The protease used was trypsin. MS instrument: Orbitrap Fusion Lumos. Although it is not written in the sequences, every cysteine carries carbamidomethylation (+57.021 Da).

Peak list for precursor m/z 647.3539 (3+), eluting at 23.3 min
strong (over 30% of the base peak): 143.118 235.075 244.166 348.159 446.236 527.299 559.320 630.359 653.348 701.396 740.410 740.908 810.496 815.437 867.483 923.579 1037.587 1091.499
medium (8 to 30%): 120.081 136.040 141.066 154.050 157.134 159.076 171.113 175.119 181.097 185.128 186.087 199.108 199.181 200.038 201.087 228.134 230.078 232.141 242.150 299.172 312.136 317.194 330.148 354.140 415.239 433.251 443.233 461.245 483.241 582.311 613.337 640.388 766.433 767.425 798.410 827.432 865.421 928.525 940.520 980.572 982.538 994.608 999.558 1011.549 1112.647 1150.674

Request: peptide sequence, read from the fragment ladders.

Precursor m/z 647.3539 at 3+ works out to 1939.040 Da neutral mass.

Here is the y series, read from the C-terminus and starting from water plus a proton (19.018):
y1 175.119: +156.101 = R
y2 232.141: +57.022 = G
y4 483.241: +251.100 = a gap consistent with H + N
y5 582.311: +99.070 = V
y6 653.348: +71.037 = A
y7 766.433: +113.085 = L/I
y8 867.483: +101.050 = T
y9 980.572: +113.089 = L/I
y10 1037.587: +57.015 = G
y11 1150.674: +113.087 = L/I
End of the y ladder to MH+: 789.37 = residues not identified by this step

b ladder, read from the N-terminal end, beginning with a proton (1.007):
b2 235.075: +234.068 = a gap consistent with M(+15.99) + S
b3 348.159: +113.084 = L/I
b4 461.245: +113.086 = L/I

Joining the ladders at b 461.245 and y 1150.674: 329.14 = residues not identified by this step

Putting the steps together: [gap 234.068]LL[gap 329.14]LGLTLAV[gap 251.100]GR. This is not a full sequence. L is written for L/I.

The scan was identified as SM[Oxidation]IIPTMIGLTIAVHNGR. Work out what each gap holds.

The gap of 234.068 is SM[Oxidation], calculated 234.067.
The gap of 329.14 is PTM, calculated 329.141.
The gap of 251.100 is HN, calculated 251.102.
Its calculated mass is 1939.038 Da, and the precursor gives 1939.040.

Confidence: 0.99
Interpreted peaks: 235.075 (b2), 348.159 (b3), 1037.587 (y10), 740.908 (y14++ isotope), 740.410 (y14++), 867.483 (y8), 653.348 (y6), 330.148 (b3-H2O), 1150.674 (y11), 766.433 (y7), 443.233 (b4-H2O), 175.119 (y1), 483.241 (y4), 582.311 (y5), 415.239 (internal MIGL), 232.141 (y2), 980.572 (y9), 461.245 (b4), 433.251 (a4), 613.337 (internal PTMIGL)
Likely also present: GDGAALGLLPWPK, 2+, precursor 647.86. Ions: 230.078 (b3), 244.166 (y2), 527.299 (y4), 640.388 (y5), 923.579 (y8), 994.608 (y9)